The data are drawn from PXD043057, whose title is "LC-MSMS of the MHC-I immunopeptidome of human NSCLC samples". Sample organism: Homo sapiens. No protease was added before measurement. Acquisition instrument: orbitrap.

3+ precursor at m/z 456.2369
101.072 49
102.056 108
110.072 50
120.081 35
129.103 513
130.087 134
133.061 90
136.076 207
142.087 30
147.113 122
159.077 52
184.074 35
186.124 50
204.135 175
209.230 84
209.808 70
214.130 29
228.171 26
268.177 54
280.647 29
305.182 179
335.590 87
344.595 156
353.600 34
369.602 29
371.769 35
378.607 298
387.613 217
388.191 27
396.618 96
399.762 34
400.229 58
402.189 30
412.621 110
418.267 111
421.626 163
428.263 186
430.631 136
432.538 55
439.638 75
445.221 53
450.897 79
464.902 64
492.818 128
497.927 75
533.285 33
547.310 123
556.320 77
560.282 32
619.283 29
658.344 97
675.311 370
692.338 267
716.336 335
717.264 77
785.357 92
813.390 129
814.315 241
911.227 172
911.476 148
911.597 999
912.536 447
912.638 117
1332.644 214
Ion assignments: {"147.113": "y1 +K", "204.135": "y2 +G", "305.182": "y3 +T", "418.267": "y4 +L", "547.310": "y5 +E", "692.338": "b5", "129.103": "y1-H2O", "130.087": "y1-NH3", "186.124": "y2-H2O", "658.344": "y6-NH3", "268.177": "b2-NH3", "560.282": "b4-NH3", "280.647": "b4-NH3++", "675.311": "b5-NH3", "402.189": "b6-NH3++", "101.072": "immonium Q", "102.056": "immonium E", "136.076": "immonium Y"}
Match: KRYEDQELTGK [0.99]
Chemical formula: C58H95N17O21
Calculated monoisotopic mass: 1365.6888 Da
Bond coverage: 6 of 10
From protein: Tyrosine-protein kinase BAZ1B (BAZ1B, Q9UIG0)
Protein positions: 578-588
Observed mass: 1365.689 Da
Residues the ladder does not order: K1-D5